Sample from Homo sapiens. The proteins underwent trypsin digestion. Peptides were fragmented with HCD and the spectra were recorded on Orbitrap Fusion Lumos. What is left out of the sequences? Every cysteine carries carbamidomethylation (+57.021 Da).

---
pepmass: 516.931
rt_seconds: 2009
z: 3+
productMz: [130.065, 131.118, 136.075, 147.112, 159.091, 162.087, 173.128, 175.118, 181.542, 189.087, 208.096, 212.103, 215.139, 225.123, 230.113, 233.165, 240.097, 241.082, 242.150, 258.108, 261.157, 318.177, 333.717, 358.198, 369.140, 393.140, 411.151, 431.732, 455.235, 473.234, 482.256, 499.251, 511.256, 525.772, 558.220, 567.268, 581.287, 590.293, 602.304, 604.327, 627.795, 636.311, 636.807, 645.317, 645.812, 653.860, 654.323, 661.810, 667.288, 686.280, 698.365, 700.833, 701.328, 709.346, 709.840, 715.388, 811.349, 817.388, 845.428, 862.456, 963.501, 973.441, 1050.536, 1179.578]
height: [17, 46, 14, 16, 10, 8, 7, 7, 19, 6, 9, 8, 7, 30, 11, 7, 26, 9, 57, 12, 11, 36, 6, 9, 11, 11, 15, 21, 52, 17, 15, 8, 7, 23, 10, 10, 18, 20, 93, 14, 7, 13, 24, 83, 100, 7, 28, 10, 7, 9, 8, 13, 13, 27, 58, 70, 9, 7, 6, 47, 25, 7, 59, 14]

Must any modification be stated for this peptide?
None to report.

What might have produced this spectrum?
LQQESTFLFHGNK
Match confidence: 99%
Not ruled out: none found

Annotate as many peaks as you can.
y1 = 147.112; internal ST = 189.087; b2-NH3 = 225.123; internal QE-CO = 230.113; internal QE-H2O = 240.097; b2 = 242.150; internal QE = 258.108; y2 = 261.157; y3 = 318.177; y6++ = 358.198; y7++ = 431.732; y4 = 455.235; y8++ = 482.256; b4 = 499.251; prec-NH3+++ = 511.256; y9++ = 525.772; y10-H2O++ = 581.287; y10++ = 590.293; y5 = 602.304; b11-NH3++ = 636.311; y11-H2O++ = 645.317; y11-NH3++ = 645.812; y11++ = 654.323; y6-NH3 = 698.365; y12-H2O++ = 709.346; y12-NH3++ = 709.840; y6 = 715.388; y7-NH3 = 845.428; y7 = 862.456; y8 = 963.501; y9 = 1050.536; y10 = 1179.578

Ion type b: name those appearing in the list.
b2 and b4.